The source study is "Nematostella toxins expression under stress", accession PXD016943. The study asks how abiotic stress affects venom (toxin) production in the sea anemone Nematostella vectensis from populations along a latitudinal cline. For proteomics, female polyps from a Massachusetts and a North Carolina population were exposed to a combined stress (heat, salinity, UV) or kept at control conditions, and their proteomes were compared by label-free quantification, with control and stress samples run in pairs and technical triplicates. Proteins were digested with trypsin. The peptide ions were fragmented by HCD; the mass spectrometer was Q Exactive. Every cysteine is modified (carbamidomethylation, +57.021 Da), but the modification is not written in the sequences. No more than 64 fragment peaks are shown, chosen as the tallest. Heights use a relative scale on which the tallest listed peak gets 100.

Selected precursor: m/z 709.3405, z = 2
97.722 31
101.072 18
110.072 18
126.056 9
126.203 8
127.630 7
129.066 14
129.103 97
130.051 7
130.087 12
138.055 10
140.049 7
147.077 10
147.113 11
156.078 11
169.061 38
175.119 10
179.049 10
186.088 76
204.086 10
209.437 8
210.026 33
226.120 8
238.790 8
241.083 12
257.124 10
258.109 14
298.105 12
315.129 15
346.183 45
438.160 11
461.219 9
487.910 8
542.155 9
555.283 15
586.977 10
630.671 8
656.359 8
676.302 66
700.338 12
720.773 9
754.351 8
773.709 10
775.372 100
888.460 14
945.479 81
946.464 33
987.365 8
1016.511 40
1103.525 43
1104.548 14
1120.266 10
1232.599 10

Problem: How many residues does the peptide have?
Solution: The peptide is 14 residues long.

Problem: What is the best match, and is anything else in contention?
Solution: GQESAGIVTNDGNR
P(correct): 0.99

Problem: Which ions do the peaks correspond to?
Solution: y(7) (775.372) | y(9) (945.479) | b(2) (186.088) | y(6) (676.302) | y(3) (346.183) | y(11) (1103.525) | y(10) (1016.511) | b(2)-NH3 (169.061) | imm(Q) (101.072) | b(3) (315.129) | int(QE) (258.109) | int(AG) (129.066) | y(8) (888.460) | b(3)-NH3 (298.105) | parent-H2O 2+ (700.338) | y(12) (1232.599) | y(1) (175.119) | y(4) (461.219)

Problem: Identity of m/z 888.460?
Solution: m/z 888.460: y(8), the last 8 residues (IVTNDGNR), charge 1+.

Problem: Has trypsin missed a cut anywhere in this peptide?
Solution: No missed cleavages.

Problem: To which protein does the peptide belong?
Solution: Amidophosphoribosyltransferase (NEMVEDRAFT_v1g248582, A7T274), residues 47 to 60.